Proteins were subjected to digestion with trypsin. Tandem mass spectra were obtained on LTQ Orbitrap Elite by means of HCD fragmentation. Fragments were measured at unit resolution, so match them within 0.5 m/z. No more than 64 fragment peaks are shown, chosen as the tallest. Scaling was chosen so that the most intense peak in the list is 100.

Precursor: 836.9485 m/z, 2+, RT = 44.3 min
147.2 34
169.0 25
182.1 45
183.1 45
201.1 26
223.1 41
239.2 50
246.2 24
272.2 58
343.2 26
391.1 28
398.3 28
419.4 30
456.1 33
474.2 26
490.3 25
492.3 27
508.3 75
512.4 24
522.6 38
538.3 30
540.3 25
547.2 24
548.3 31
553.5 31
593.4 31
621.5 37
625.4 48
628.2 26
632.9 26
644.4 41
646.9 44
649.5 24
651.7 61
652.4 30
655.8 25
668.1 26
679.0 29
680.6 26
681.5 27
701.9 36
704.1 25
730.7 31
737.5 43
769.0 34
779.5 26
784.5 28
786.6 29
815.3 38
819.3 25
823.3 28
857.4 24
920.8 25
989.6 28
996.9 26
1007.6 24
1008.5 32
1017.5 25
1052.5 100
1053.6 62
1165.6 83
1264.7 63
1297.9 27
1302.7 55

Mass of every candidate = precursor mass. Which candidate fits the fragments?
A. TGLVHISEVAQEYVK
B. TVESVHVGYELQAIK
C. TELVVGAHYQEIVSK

TGLVHISEVAQEYVK, labeled A.

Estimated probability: 99%
Labelled peaks:
1052.5 y9
1165.6 y10
508.3 b5
1264.7 b12
1053.6 y9 M+1
272.2 b3
1302.7 y11
737.5 y6
621.5 b6
147.2 y1
593.4 a6
538.3 y4
786.6 y14(2+)
989.6 b10-H2O
632.9 b12(2+)
343.2 a4
490.3 b5-H2O
1007.6 b10
246.2 y2